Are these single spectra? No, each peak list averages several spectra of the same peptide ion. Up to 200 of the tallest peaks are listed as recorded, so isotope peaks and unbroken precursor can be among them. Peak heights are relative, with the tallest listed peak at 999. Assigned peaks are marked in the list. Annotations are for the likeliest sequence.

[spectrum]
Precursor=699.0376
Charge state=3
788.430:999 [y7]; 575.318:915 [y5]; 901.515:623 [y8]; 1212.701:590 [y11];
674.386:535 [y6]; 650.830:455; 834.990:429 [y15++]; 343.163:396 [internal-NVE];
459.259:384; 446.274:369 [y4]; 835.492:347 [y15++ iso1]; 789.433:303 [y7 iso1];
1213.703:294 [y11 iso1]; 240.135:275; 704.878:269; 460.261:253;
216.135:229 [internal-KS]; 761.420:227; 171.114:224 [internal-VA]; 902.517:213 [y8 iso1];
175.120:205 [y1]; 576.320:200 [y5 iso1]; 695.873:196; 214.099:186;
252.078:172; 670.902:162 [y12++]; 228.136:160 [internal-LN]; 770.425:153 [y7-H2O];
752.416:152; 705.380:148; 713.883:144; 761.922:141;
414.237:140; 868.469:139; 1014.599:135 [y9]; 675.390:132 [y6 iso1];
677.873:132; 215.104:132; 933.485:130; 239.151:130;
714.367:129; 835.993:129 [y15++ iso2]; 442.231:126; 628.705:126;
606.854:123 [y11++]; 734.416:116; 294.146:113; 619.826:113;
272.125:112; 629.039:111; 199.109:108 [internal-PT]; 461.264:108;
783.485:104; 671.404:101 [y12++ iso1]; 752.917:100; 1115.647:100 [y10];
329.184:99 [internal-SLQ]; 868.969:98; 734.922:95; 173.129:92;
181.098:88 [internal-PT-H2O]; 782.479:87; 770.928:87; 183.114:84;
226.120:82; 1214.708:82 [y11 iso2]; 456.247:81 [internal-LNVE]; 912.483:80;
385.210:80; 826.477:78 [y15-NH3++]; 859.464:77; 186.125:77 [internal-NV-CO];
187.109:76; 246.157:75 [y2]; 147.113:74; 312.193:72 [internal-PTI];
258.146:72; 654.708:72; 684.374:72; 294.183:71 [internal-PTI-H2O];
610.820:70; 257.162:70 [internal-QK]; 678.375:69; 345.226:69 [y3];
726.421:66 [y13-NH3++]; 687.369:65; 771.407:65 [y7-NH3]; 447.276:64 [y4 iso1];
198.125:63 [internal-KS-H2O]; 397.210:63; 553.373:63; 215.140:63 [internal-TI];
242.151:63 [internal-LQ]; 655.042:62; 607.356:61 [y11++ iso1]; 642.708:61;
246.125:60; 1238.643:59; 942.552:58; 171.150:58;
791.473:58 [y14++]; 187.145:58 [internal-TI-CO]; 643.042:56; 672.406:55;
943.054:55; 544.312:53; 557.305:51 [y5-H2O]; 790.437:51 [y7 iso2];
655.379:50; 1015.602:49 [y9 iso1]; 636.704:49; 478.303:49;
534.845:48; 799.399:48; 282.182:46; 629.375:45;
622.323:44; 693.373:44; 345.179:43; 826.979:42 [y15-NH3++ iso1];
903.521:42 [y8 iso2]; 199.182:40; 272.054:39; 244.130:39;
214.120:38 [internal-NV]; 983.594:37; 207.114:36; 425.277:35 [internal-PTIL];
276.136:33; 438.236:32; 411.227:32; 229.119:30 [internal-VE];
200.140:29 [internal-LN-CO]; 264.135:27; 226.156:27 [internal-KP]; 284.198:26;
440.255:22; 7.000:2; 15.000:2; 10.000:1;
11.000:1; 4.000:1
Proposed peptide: MS[+79.9663]KSLQKPTILNVETVAR
Certainty: probable
Next best: MSKS[+79.9663]LQKPTILNVETVAR (outside chance)
The peaks do not settle the modification site.
Mods: phosphorylation on S2
Chemical formula: C87H156N25O30PS
Explained intensity: 55%
Bond coverage: 14 of 17
Protein: ADP compounds hydrolase NudE (nudE, P45799)
Organism: Escherichia coli

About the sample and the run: Species sampled: Escherichia coli. MS2 fragmentation method: HCD.